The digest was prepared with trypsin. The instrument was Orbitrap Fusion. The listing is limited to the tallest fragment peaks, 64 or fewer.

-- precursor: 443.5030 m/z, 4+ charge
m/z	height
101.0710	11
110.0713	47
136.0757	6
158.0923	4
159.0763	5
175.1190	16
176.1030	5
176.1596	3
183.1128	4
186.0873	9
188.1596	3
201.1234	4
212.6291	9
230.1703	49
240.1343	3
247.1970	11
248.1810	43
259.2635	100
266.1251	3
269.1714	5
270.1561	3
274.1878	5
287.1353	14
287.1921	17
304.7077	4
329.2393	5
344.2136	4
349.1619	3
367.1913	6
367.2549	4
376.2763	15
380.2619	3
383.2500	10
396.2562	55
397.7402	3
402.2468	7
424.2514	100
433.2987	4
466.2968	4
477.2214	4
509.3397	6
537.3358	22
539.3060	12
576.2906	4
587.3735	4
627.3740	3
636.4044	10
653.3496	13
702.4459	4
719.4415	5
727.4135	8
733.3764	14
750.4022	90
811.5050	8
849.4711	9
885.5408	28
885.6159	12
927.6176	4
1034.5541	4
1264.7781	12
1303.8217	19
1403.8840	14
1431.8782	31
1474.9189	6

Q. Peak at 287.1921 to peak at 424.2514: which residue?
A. Between the peaks lies a gap of 137.0593, matching histidine (H), for which the residue mass is 137.0589.

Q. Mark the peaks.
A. 424.2514 [b2]; 750.4022 [y6]; 396.2562 [a2]; 230.1703 [whole tag]; 110.0713 [imm(H)]; 537.3358 [b3]; 287.1921 [b1]; 175.1190 [y1]; 733.3764 [y6-NH3]; 287.1353 [int. TGQ]; 653.3496 [y5]; 539.3060 [y4]; 101.0710 [imm(Q)]; 636.4044 [b4]; 186.0873 [int. GQ]; 212.6291 [b2++]; 849.4711 [y7]; 402.2468 [y3]; 367.1913 [y6-NH3++]; 509.3397 [a3]; 274.1878 [y2]; 269.1714 [b3++]; 159.0763 [int. TG]; 719.4415 [b5-H2O]; 158.0923 [y1-NH3]; 1034.5541 [y9]; 477.2214 [int. PNHQ]; 576.2906 [int. PNHQV]; 201.1234 [int. VT]; 183.1128 [int. VT-H2O]; 266.1251 [int. HQ]; 349.1619 [int. PNH]; 397.7402 [b6++]; 270.1561 [y4++]

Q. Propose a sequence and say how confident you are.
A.
  [TMT6plex]-GHIVTGQVPNHQVR (0.99)

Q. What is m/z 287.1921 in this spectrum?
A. m/z 287.1921 corresponds to b1, i.e. the first residue (G), charge 1+.

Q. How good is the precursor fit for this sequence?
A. The expected m/z is 443.5036, making the error -1.3 ppm.